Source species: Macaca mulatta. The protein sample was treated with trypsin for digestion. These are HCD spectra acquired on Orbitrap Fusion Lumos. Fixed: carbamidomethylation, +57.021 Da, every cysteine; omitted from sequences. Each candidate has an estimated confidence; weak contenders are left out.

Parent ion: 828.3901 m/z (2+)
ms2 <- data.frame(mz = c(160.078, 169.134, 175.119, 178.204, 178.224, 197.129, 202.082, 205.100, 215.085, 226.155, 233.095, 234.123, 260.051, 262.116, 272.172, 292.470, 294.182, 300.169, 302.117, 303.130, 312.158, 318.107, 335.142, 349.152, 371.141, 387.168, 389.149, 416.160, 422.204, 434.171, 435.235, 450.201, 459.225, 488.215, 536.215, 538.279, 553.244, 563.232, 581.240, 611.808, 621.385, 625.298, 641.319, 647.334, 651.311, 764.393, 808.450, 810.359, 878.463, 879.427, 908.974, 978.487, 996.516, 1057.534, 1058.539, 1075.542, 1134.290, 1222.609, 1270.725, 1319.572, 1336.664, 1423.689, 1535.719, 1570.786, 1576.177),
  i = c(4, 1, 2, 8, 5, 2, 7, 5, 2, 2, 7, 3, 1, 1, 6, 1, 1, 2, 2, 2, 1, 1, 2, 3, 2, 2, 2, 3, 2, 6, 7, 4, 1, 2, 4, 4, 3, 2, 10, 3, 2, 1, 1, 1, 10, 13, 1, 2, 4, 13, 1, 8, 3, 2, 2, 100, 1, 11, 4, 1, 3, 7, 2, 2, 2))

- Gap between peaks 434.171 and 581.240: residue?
  Here the gap is 147.069, a match for phenylalanine (F) with its residue mass of 147.068.

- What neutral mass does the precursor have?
  The calculation (m/z − 1.00728) × 2 returns 1654.766 Da.

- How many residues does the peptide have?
  Residues: 14.

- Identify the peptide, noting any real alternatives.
  MTSNFPVDLSEYPR (99%)

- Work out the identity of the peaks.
  169.134 -> PV-CO internal, 175.119 -> y(1), 197.129 -> PV internal, 202.082 -> SN internal, 205.100 -> a(2), 215.085 -> b(2)-H2O, 233.095 -> b(2), 234.123 -> NF-CO internal, 262.116 -> NF internal, 272.172 -> y(2), 302.117 -> b(3)-H2O, 303.130 -> TSN internal, 312.158 -> PVD internal, 349.152 -> SNF internal, 416.160 -> b(4)-H2O, 434.171 -> b(4), 435.235 -> y(3), 450.201 -> TSNF internal, 459.225 -> FPVD internal, 538.279 -> y(9)^2, 553.244 -> a(5), 563.232 -> b(5)-H2O, 581.240 -> b(5), 611.808 -> y(10)^2, 641.319 -> PVDLSE internal, 651.311 -> y(5), 764.393 -> y(6), 879.427 -> y(7), 978.487 -> y(8), 1057.534 -> y(9)-H2O, 1058.539 -> y(9)-H2O 13C, 1075.542 -> y(9), 1222.609 -> y(10), 1336.664 -> y(11), 1423.689 -> y(12)

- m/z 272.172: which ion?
  m/z 272.172 is y(2): the last 2 residues (PR), charge 1+.